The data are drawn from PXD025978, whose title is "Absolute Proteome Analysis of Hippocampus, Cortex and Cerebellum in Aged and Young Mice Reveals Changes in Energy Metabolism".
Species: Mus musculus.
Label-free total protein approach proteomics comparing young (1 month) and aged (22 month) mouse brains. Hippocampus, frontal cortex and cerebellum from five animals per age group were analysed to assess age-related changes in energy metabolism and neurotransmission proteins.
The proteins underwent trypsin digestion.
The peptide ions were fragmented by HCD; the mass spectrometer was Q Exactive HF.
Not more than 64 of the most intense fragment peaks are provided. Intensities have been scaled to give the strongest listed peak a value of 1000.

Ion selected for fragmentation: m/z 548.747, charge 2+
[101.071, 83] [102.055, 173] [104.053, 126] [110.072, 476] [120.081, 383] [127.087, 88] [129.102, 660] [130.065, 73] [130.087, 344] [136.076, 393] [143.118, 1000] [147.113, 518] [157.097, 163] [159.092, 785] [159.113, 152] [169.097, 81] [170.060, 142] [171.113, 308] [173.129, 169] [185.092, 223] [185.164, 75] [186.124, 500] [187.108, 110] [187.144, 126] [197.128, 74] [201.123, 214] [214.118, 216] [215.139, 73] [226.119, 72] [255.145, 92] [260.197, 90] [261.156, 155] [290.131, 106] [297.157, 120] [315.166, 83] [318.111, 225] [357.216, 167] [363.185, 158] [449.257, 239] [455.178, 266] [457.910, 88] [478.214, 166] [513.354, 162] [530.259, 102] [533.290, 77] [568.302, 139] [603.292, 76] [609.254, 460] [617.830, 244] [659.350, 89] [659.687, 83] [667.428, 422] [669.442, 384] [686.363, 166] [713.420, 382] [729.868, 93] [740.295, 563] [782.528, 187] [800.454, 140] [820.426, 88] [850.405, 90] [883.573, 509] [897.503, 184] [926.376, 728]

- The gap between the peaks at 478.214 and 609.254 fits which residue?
  The two peaks differ by 131.040; this matches methionine (M), residue mass 131.040.

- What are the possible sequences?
  AVWMMDSEK (confidence 0.99)

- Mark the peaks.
  147.113 y1 +K; 363.185 y3 +SE; 478.214 y4 +D; 609.254 y5 +M; 740.295 y6 +M; 926.376 y7 +W; 171.113 b2 +AV; 129.102 y1-18; 130.087 y1-17; 455.178 y7-17^2; 143.118 a2; 102.055 immonium E; 104.053 immonium M; 159.092 immonium W

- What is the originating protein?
  E3 ubiquitin-protein ligase NEDD4 (Nedd4, P46935), residues 798 to 806.

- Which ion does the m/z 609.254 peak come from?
  m/z 609.254 corresponds to y5, i.e. the last 5 residues (MDSEK), charge 1+.

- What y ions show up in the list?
  y1, y3, y4, y5, y6 and y7.

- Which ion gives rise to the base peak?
  The peak at m/z 143.118 is assigned to a2, which represents the first 2 residues (AV), charge 1+, minus CO.